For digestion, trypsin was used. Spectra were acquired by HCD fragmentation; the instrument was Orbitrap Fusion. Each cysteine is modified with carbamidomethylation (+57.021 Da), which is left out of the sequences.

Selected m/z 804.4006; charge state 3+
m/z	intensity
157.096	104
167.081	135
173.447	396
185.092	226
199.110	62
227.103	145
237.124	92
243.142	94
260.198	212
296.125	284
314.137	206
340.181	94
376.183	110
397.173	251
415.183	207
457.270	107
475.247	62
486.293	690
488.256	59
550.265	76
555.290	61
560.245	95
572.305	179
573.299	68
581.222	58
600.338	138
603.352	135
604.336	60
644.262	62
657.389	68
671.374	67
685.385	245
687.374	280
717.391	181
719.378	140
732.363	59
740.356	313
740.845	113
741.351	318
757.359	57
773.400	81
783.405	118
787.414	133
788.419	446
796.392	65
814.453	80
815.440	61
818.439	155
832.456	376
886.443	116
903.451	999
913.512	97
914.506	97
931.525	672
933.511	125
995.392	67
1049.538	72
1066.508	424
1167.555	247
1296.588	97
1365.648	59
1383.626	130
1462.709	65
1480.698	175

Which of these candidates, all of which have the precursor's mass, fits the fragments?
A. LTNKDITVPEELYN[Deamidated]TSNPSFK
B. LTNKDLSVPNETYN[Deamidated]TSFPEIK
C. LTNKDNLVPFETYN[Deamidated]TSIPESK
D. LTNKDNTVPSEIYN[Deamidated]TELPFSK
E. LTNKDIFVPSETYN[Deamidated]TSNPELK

E

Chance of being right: 0.90
Assignments: 260.198 = y2; 486.293 = y4; 600.338 = y5; 687.374 = y6; 788.419 = y7; 903.451 = y8; 1066.508 = y9; 1167.555 = y10; 1296.588 = y11; 1383.626 = y12; 1480.698 = y13; 740.845 = y13^2; 457.270 = b4; 572.305 = b5; 685.385 = b6; 832.456 = b7; 931.525 = b8; 814.453 = b7-H2O; 815.440 = b7-NH3; 913.512 = b8-H2O; 914.506 = b8-NH3; 657.389 = a6; 157.096 = internal-PS-CO; 167.081 = internal-PS-H2O; 185.092 = internal-PS; 199.110 = internal-PE-CO; 227.103 = internal-PE; 296.125 = internal-PSE-H2O; 314.137 = internal-PSE; 415.183 = internal-PSET